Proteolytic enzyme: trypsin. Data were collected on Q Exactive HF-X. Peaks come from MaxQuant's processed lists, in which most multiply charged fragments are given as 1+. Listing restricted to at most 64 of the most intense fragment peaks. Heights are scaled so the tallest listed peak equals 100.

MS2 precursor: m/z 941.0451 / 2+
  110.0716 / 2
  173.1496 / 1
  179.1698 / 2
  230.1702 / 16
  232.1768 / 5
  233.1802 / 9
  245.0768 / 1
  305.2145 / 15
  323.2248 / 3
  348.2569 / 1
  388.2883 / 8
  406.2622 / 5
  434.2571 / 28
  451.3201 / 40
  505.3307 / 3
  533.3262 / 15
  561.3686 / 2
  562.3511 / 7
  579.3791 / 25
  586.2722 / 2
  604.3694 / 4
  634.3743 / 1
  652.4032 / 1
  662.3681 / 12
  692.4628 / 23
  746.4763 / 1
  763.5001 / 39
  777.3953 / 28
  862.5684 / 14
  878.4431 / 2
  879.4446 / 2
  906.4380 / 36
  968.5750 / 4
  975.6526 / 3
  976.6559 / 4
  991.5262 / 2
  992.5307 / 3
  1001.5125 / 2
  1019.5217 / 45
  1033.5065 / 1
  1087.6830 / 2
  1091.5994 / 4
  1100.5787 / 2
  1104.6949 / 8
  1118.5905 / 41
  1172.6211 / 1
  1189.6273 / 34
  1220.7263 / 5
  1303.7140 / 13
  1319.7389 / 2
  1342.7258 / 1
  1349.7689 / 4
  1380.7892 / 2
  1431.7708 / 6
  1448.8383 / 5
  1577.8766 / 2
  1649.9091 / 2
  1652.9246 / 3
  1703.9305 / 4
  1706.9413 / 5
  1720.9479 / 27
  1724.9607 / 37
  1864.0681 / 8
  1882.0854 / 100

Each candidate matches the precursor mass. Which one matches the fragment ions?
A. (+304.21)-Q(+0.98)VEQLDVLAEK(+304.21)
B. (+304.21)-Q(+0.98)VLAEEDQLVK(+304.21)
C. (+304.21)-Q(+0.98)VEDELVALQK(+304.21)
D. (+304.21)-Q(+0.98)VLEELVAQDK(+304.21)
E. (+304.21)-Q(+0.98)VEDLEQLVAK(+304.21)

C; (+304.21)-Q(+0.98)VEDELVALQK(+304.21). b and y ions with a match: 4 for A, 3 for B, 15 for C, 3 for D and 8 for E.

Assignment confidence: 99%
Peak identities: {"internal ED": 245.0768, "cleaved tag": 305.2145, "a1": 406.2622, "b1": 434.2571, "y1": 451.3201, "a2": 505.3307, "b2": 533.3262, "y2-H2O": 561.3686, "y2-NH3": 562.3511, "y2": 579.3791, "a3": 634.3743, "b3": 662.3681, "y3": 692.4628, "y4-NH3": 746.4763, "y4": 763.5001, "b4": 777.3953, "y5": 862.5684, "a5": 878.4431, "b5": 906.4380, "y6": 975.6526, "a6": 991.5262, "b6-H2O": 1001.5125, "b6": 1019.5217, "b7-H2O": 1100.5787, "y7": 1104.6949, "b7": 1118.5905, "b8": 1189.6273}